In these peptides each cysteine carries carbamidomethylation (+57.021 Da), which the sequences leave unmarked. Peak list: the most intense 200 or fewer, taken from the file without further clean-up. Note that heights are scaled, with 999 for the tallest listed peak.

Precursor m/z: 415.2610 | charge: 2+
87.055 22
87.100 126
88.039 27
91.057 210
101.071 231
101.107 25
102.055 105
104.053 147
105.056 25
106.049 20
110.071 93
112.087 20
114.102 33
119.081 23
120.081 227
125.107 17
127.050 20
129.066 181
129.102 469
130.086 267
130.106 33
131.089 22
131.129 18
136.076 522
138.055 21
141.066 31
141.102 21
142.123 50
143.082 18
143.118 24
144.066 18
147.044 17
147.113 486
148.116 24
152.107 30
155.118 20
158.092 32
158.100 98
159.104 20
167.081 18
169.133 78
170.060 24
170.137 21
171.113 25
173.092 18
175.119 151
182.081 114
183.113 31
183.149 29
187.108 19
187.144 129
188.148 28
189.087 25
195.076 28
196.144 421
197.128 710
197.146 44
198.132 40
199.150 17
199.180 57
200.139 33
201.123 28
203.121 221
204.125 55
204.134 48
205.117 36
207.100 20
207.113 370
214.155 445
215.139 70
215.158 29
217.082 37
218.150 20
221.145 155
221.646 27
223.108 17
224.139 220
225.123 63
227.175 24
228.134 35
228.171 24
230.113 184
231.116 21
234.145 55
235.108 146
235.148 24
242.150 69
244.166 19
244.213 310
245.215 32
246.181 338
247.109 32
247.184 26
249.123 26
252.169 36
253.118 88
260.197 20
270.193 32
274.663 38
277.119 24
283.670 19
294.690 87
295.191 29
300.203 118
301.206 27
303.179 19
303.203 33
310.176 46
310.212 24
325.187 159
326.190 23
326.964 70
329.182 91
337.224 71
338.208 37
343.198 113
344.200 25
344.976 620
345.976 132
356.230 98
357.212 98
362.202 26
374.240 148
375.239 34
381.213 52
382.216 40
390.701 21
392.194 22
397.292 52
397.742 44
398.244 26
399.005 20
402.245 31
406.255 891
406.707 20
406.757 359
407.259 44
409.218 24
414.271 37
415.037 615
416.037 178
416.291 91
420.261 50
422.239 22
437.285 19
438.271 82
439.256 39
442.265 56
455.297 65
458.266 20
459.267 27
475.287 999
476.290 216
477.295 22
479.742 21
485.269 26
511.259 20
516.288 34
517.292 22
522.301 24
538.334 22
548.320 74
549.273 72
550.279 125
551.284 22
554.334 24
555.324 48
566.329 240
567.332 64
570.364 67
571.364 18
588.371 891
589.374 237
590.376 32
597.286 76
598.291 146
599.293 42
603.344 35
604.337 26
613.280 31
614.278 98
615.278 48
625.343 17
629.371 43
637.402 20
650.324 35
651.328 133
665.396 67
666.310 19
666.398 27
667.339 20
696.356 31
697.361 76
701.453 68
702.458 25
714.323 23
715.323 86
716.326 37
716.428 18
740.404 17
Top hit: QIITQVK
Certainty: 0.99
Runners-up: nothing close
Modifications: none; Precursor mass error: +0.7 ppm; Bonds covered: 6 of 6; Measured neutral mass: 828.507 Da; Order taken from the database: none
Peaks accounted for:
ion	m/z
a1	101.071
imm(K)	101.107
y1-H2O	129.102
y1-NH3	130.086
y1-H2O M+1	130.106
y1-NH3 M+1	131.089
y1	147.113
y1 M+1	148.116
a2	214.155
a2 M+1	215.158
b2-H2O	224.139
b2-NH3	225.123
y2-H2O	228.171
b2	242.150
y2	246.181
y2 M+1	247.184
y5(2+)	294.690
y5(2+) M+1	295.191
int. ITQ-H2O	325.187
int. ITQ-H2O M+1	326.190
int. TQV	329.182
b3-H2O	337.224
b3-NH3	338.208
int. ITQ	343.198
int. ITQ M+1	344.200
y3-H2O	356.230
y3-NH3	357.212
y3	374.240
y3 M+1	375.239
p-H2O(2+)	406.255
p-H2O(2+) M+1	406.757
p-H2O(2+) M+2	407.259
b4-H2O	438.271
b4-NH3	439.256
int. ITQV	442.265
y4-NH3	458.266
y4	475.287
y4 M+1	476.290
y4 M+2	477.295
b5-H2O	566.329
b5-H2O M+1	567.332
y5-H2O	570.364
y5-H2O M+1	571.364
y5	588.371
y5 M+1	589.374
y5 M+2	590.376
b6-H2O	665.396
b6-H2O M+1	666.398
y6	701.453
y6 M+1	702.458

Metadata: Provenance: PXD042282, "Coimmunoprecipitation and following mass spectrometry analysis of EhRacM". The sample comes from Entamoeba histolytica HM-1:IMSS. Sample details: strain: HM-1:IMSS; material: trophozoites; genotype: empty vector (pEhEx-HA mock); treatment: DSP crosslinking; medium: BIS medium; extract: anti-HA co-immunoprecipitation eluate. Digestion enzyme: trypsin. The data come from Orbitrap Fusion Lumos.